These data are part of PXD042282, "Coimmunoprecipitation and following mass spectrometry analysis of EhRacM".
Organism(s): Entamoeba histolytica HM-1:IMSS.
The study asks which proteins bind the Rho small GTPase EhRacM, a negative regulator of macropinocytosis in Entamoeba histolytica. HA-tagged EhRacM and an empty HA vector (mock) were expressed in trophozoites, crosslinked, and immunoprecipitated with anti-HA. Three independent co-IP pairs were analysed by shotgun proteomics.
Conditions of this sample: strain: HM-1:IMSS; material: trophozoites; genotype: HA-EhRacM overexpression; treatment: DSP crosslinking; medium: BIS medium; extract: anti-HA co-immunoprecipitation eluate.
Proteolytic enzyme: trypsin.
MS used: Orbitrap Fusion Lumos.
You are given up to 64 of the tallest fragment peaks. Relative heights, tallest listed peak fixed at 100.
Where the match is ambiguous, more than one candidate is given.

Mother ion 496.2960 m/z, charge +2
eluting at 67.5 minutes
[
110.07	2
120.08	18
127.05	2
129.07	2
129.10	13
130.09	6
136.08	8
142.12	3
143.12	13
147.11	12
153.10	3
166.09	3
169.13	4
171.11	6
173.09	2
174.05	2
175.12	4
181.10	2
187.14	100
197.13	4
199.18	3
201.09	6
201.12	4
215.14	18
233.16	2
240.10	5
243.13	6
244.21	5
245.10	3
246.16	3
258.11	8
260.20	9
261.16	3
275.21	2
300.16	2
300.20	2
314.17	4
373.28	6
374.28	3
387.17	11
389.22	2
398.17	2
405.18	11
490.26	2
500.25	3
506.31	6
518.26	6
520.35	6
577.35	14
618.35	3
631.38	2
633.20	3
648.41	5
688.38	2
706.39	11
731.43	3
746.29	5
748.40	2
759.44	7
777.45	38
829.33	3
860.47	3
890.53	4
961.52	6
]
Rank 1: TIEQFLLK, 99%
Mods: none
Formula: C47H78N10O13
Monoisotopic mass: 990.5750 Da
Cleavages seen: 7 of 7
Neutral mass: 990.577 Da
Ions assigned:
[
110.07	2 [unassigned]
120.08	18 [imm F]
127.05	2 [unassigned]
129.07	2 [unassigned]
129.10	13 [y1-H2O]
130.09	6 [y1-NH3]
136.08	8 [unassigned]
142.12	3 [unassigned]
143.12	13 [unassigned]
147.11	12 [y1]
153.10	3 [unassigned]
166.09	3 [unassigned]
169.13	4 [unassigned]
171.11	6 [unassigned]
173.09	2 [unassigned]
174.05	2 [unassigned]
175.12	4 [unassigned]
181.10	2 [unassigned]
187.14	100 [a2]
197.13	4 [b2-H2O]
199.18	3 [unassigned]
201.09	6 [unassigned]
201.12	4 [unassigned]
215.14	18 [b2]
233.16	2 [FL-CO internal]
240.10	5 [EQ-H2O internal]
243.13	6 [IE internal]
244.21	5 [unassigned]
245.10	3 [unassigned]
246.16	3 [unassigned]
258.11	8 [EQ internal]
260.20	9 [y2]
261.16	3 [FL internal]
275.21	2 [unassigned]
300.16	2 [unassigned]
300.20	2 [unassigned]
314.17	4 [unassigned]
373.28	6 [y3]
374.28	3 [unassigned]
387.17	11 [EQF-H2O internal]
389.22	2 [QFL internal]
398.17	2 [unassigned]
405.18	11 [EQF internal]
490.26	2 [unassigned]
500.25	3 [unassigned]
506.31	6 [unassigned]
518.26	6 [IEQF internal]
520.35	6 [y4]
577.35	14 [unassigned]
618.35	3 [unassigned]
631.38	2 [y5-NH3]
633.20	3 [unassigned]
648.41	5 [y5]
688.38	2 [unassigned]
706.39	11 [unassigned]
731.43	3 [unassigned]
746.29	5 [unassigned]
748.40	2 [unassigned]
759.44	7 [y6-H2O]
777.45	38 [y6]
829.33	3 [unassigned]
860.47	3 [unassigned]
890.53	4 [y7]
961.52	6 [unassigned]
]
Probably co-isolated: VAELLTELEDVKK (3+, m/z 496.28): 171.11 b2, 275.21 y2, 300.16 b3, 374.28 y3, 618.35 y5, 731.43 y6, 860.47 y7, 961.52 y8